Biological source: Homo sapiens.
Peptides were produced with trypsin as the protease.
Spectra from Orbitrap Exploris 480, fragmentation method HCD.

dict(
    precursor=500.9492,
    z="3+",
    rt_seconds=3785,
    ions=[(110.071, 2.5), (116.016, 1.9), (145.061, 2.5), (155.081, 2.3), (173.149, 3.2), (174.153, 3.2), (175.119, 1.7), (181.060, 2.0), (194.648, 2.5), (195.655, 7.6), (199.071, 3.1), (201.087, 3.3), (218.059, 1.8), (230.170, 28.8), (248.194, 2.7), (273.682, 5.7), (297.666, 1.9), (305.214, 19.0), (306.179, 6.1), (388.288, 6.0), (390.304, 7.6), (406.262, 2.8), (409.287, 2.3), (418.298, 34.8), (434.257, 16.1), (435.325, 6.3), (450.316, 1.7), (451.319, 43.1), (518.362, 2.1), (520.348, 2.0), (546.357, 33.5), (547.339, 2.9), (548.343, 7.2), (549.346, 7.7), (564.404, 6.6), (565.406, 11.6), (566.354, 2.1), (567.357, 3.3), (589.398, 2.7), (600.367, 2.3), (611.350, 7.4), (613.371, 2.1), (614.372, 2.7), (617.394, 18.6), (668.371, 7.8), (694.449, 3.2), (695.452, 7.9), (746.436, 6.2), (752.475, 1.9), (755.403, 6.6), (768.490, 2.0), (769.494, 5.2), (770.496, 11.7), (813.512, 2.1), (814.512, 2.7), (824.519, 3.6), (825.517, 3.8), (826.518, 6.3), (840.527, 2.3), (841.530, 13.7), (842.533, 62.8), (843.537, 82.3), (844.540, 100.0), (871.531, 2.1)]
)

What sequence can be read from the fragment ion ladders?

Precursor record: m/z 500.9492 | charge 3+ | neutral mass 1499.826 Da.

y ladder, read from the C-terminal end, beginning with water plus a proton (19.018):
y1 451.319: +432.301 = K(+304.21)
y2 611.350: +160.031 = C(+57.02)
y3 668.371: +57.021 = G
y4 755.403: +87.032 = S
What remains between the final y ion and the whole peptide (MH+)? 745.43 = an unresolved gap

In the b series, reading runs from the N-terminus and begins at a proton (1.007):
b1 418.298: +417.291 = L/I with the terminal +304.21
b2 546.357: +128.059 = Q
b3 617.394: +71.037 = A
b4 746.436: +129.042 = E

With a calculated mass of 1499.826 Da, (+304.21)-IQAESGC(+57.02)K(+304.21) is the matched peptide. The masses do not tell L from I, so that choice is not read from the ladders.

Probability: 99%
Annotated peaks: 297.666 (y(2)-NH3++), 305.214 (cleaved tag), 306.179 (y(2)++), 390.304 (a(1)), 418.298 (b(1)), 451.319 (y(1)), 518.362 (a(2)), 546.357 (b(2)), 589.398 (a(3)), 600.367 (b(3)-NH3), 611.350 (y(2)), 617.394 (b(3)), 668.371 (y(3)), 746.436 (b(4)), 755.403 (y(4))